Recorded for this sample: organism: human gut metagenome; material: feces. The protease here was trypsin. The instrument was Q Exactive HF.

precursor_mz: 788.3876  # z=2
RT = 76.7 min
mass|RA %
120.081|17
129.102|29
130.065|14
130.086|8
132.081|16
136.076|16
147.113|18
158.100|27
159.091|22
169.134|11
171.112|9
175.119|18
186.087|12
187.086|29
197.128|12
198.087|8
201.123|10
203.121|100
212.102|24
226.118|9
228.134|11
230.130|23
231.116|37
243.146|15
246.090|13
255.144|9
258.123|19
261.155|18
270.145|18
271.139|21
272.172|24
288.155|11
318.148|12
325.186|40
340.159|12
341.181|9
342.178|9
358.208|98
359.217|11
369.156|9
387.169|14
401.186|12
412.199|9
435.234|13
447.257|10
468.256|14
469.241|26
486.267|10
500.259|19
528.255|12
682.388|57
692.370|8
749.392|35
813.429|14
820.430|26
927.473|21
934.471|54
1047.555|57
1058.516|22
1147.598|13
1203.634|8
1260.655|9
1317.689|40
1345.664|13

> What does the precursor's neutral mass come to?
The value is 1574.761 Da, the product of (m/z − 1.00728) and 2.

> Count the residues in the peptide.
14 residues in total.

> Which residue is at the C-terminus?
Residue: lysine (K).

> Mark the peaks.
y1-H2O = 129.10, y1-NH3 = 130.09, y1 = 147.11, a2 = 203.12, b2 = 231.12, y2-H2O = 243.15, y2 = 261.16, internal SSL-H2O = 270.15, internal SSL = 288.16, b3 = 318.15, internal PVQ = 325.19, internal QPN = 340.16, y3-NH3 = 341.18, y3 = 358.21, b4-H2O = 387.17, y4-H2O = 468.26, y4-NH3 = 469.24, y4 = 486.27, y6 = 682.39, y7 = 813.43, y8 = 927.47, y9 = 1058.52, y12 = 1345.66

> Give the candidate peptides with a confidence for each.
- MVSSLMNMPVQPNK 0.99
Probable second peptide in the scan: AWGGGVINAGGTVYPR, 2+, precursor 787.91. Ions: y1 = 175.12, b2 = 258.12, y2 = 272.17, y3 = 435.23, b6 = 528.26, y6 = 692.37, y7 = 749.39, y8 = 820.43, y9 = 934.47, y10 = 1047.56, y14 = 1317.69